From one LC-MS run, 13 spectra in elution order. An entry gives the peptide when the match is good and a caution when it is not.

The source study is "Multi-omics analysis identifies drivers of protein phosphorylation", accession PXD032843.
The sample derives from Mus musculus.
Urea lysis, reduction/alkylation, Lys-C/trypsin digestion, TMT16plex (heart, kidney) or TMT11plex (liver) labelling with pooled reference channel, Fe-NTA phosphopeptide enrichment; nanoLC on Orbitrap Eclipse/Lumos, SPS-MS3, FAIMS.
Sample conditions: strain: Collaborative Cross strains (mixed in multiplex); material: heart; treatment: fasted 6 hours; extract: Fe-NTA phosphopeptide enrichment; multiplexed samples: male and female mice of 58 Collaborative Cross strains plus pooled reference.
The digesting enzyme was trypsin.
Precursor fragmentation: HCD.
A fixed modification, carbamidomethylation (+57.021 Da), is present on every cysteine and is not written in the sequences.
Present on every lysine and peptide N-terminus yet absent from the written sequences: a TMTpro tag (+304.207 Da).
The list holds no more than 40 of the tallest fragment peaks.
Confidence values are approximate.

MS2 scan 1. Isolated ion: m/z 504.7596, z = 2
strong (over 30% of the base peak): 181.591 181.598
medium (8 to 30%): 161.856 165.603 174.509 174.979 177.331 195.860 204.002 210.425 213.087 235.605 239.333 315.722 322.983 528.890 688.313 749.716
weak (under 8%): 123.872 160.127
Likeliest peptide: no reliable match
Neutral mass: 1007.505 Da

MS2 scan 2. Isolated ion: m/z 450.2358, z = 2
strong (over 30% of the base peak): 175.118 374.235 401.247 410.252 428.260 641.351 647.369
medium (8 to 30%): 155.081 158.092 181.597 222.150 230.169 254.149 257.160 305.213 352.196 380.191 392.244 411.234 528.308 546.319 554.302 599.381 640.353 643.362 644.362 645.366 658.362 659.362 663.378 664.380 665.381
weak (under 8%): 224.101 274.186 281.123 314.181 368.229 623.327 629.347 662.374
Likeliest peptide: unassigned
Neutral mass: 898.457 Da

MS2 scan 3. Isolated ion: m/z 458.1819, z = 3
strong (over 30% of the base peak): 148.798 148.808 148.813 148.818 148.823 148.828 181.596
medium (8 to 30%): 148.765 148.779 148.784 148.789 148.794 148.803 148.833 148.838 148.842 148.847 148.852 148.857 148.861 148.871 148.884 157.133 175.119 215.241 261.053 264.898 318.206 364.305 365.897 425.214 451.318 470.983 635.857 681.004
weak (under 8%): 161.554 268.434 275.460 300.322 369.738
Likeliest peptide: no reliable match
Neutral mass: 1371.524 Da

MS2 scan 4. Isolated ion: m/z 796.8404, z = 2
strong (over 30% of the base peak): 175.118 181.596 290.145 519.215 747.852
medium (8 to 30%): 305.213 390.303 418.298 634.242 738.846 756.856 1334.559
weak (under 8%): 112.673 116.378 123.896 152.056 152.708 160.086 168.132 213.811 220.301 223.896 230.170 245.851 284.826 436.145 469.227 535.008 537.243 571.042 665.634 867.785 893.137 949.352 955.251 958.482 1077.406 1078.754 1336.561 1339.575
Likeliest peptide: LSS(+79.97)GTEDGGDDR (tentative); else LS(+79.97)SGTEDGGDDR (speculative); else LSSGT(+79.97)EDGGDDR (speculative)
Too few site-determining ions to place the modification firmly.
Neutral mass: 1591.666 Da
Peak labels for the leading candidate: y1 175.118; y2 290.145; tag ion 305.213; a1 390.303; b1 418.298; y5 519.215; y6 634.242; prec-H3PO4^2 747.852; y11-H3PO4 1077.406

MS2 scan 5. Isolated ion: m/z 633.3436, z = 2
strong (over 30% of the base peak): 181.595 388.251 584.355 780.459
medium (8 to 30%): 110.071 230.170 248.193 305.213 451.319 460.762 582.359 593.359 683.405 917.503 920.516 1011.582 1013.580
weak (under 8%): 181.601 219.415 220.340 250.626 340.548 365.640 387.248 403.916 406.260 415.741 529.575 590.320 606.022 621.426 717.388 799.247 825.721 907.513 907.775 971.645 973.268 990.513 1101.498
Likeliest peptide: unknown
Neutral mass: 1264.673 Da

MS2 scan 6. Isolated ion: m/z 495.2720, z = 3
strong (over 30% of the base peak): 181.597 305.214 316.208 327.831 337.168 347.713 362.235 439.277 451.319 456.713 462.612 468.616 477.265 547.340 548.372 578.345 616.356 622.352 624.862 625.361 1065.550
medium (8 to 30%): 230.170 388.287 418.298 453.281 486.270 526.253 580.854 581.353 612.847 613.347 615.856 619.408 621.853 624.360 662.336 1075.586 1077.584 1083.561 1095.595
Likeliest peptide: no confident match
Neutral mass: 1482.794 Da

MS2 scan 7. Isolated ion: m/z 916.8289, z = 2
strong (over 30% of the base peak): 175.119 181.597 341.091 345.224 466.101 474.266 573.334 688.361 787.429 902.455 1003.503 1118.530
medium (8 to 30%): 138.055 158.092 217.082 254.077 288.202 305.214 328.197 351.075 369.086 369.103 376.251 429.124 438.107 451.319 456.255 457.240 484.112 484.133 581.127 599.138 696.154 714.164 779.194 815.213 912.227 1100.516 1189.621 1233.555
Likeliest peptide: no peptide assigned
Neutral mass: 1831.643 Da

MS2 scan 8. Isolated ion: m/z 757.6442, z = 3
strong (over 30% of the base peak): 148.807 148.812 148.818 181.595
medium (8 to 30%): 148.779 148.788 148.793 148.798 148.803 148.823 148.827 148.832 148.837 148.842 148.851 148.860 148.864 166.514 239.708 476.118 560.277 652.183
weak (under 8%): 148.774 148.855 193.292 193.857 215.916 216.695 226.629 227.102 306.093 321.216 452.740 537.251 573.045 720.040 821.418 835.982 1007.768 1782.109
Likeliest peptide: no confident match
Neutral mass: 2269.911 Da

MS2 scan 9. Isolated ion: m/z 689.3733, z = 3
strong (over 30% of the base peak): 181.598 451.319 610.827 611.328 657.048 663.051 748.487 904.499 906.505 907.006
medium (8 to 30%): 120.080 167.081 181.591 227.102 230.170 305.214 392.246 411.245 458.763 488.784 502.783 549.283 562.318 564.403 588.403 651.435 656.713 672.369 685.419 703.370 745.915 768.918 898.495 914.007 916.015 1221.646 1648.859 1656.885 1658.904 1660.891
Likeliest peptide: NNRPAFFS(+79.97)PSLK (good)
Mass error: -1.3 ppm
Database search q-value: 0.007
Neutral mass: 2065.098 Da
Peak labels: immonium F 120.080; tag ion 305.214; y1 451.319; b6^2 502.783; y2 564.403; b8-H3PO4^2 610.827; b8-H3PO4^2 13C 611.328; y3 651.435; prec-H3PO4^3 656.713; b3-NH3 672.369; y4 748.487

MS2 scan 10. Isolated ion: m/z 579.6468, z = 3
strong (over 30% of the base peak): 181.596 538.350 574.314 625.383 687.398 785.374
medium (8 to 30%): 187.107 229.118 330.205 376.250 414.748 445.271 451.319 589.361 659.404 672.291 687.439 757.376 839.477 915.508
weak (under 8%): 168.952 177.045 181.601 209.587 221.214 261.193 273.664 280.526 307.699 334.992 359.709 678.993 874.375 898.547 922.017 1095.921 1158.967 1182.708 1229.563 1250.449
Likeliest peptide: AS(+79.97)EIIDVSSK (firm)
Mass error: -3.9 ppm
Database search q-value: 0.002
Neutral mass: 1735.919 Da
Peak labels: internal VS 187.107; internal ID 229.118; b1 376.250; b2-H3PO4 445.271; y1 451.319; y2 538.350; b3-H3PO4 574.314; y3 625.383; b3 672.291; b4-H3PO4 687.398; a4 757.376; b4 785.374; y5 839.477; b6-H3PO4 915.508

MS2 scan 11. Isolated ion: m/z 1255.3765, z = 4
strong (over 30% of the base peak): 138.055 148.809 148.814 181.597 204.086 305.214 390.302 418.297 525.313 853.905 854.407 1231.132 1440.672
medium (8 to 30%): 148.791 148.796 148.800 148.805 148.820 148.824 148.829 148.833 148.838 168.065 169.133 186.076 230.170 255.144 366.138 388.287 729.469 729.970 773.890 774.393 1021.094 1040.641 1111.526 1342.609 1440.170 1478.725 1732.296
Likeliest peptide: no peptide assigned
Neutral mass: 5017.477 Da

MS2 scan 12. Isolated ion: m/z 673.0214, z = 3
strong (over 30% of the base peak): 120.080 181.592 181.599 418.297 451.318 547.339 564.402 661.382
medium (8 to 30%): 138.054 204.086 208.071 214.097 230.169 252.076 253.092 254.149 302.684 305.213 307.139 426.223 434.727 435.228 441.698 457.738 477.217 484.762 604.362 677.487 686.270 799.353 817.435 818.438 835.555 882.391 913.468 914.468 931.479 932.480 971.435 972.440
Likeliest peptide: no confident match
Neutral mass: 2016.042 Da

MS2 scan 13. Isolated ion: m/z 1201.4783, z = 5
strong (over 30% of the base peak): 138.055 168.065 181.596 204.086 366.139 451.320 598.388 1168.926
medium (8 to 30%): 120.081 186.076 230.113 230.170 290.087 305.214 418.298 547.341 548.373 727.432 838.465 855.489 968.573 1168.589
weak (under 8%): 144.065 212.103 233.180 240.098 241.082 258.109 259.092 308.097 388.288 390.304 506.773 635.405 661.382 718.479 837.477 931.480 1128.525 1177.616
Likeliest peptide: no reliable match
Neutral mass: 6002.355 Da